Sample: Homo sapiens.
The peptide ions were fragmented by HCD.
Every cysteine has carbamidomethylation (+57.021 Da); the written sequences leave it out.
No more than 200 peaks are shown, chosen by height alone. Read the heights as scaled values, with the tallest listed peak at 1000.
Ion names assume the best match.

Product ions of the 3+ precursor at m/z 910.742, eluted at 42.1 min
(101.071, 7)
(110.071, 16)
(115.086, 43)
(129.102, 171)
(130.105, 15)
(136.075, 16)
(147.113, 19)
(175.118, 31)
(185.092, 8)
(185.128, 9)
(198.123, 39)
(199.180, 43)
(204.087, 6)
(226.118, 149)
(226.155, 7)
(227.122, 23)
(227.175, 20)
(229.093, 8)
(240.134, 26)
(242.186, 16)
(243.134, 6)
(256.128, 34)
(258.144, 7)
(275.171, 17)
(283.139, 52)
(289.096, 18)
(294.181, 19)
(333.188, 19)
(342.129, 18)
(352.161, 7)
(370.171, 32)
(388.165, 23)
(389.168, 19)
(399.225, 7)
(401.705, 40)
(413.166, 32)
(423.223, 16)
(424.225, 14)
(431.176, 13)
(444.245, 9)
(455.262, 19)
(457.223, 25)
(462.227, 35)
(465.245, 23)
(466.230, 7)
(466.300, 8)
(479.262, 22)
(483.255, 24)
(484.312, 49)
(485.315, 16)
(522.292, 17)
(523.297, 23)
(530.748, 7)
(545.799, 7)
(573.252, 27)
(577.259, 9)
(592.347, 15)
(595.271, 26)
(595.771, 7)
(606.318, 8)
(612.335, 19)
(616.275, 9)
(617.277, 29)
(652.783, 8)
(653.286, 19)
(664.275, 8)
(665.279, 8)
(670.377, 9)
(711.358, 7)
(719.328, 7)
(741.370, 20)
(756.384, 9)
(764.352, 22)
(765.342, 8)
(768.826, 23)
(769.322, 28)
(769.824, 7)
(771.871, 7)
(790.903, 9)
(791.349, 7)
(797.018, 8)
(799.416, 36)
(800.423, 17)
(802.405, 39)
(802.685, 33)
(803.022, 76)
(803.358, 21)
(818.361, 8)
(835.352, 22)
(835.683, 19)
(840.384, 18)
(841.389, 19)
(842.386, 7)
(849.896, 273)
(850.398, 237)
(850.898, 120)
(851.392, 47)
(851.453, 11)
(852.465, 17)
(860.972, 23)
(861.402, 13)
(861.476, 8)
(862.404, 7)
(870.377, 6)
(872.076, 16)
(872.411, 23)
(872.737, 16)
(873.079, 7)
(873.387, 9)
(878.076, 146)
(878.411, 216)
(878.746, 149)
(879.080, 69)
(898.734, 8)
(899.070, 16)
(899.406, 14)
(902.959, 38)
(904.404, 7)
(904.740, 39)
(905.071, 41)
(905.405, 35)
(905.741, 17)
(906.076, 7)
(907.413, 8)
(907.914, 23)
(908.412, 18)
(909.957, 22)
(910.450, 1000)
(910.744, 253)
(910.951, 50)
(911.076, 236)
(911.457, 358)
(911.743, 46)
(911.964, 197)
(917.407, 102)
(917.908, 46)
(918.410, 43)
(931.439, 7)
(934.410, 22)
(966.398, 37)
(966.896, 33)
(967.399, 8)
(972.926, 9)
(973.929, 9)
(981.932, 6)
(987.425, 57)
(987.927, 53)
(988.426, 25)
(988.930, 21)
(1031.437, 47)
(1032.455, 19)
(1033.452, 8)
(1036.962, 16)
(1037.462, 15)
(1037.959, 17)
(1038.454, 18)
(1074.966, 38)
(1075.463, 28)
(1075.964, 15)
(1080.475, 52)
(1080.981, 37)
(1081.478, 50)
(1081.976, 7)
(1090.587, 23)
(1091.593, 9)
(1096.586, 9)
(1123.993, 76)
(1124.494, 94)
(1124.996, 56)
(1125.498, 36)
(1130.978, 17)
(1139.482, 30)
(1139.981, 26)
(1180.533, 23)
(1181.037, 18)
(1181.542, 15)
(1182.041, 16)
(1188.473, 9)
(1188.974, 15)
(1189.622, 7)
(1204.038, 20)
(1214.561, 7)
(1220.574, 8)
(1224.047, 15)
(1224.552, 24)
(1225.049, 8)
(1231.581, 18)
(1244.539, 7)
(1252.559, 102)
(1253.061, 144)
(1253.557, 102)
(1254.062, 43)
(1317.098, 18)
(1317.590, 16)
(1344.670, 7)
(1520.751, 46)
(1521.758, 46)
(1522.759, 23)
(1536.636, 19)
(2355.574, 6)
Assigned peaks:
y15(2+): 849.90
y15(2+) iso1: 850.40
b2: 226.12
y23(2+) iso1: 1253.06
y15(2+) iso2: 850.90
y23(2+): 1252.56
y23(2+) iso2: 1253.56
y20(2+) iso1: 1124.49
y20(2+): 1123.99
y17(2+): 987.43
y20(2+) iso2: 1125.00
y17(2+) iso1: 987.93
y19(2+): 1080.48
b3: 283.14
y19(2+) iso2: 1081.48
b10: 1031.44
y15(2+) iso3: 851.39
y23(2+) iso3: 1254.06
prec-17(3+) iso1: 905.07
a2: 198.12
prec-17(3+): 904.74
y19(2+) iso1: 1080.98
y20(2+) iso3: 1125.50
prec-17(3+) iso2: 905.41
b4: 370.17
y1: 175.12
int(GSL-18): 240.13
y17(2+) iso2: 988.43
b5: 483.26
y22(2+) iso1: 1224.55
y16(2+) iso1: 907.91
b2 iso1: 227.12
y21(2+): 1180.53
b5-18: 465.25
y17(2+) iso3: 988.93
a5: 455.26
y15-17(2+): 841.39
y16(2+) iso2: 908.41
y18(2+) iso3: 1038.45
y21(2+) iso1: 1181.04
y18(2+) iso2: 1037.96
prec-17(3+) iso3: 905.74
y18(2+): 1036.96
y21(2+) iso3: 1182.04
y18(2+) iso1: 1037.46
y22(2+): 1224.05
y21(2+) iso2: 1181.54
b8: 756.38
int(NGG): 229.09
y22(2+) iso2: 1225.05
y16(2+): 907.41
int(GSL): 258.14
y19(2+) iso3: 1081.98
b4-18: 352.16
b5-17: 466.23
immonium Q: 101.07
prec-18(3+): 904.40
Matches:
  PQGSLSSVCDPNGGQCQCRPNVVGR with an M+1 precursor | 0.90
Chemical formula: C107H177N39O39S3
Calculated mass: 2728.2228 Da
Cleavages seen: 10 of 24
Protein match: Laminin subunit beta-1 (LAMB1, P07942)
Species: Homo sapiens
Precursor neutral mass: 2729.204 Da (M+1 peak)
Residues whose order the peaks leave open: P1-Q2, P11-G24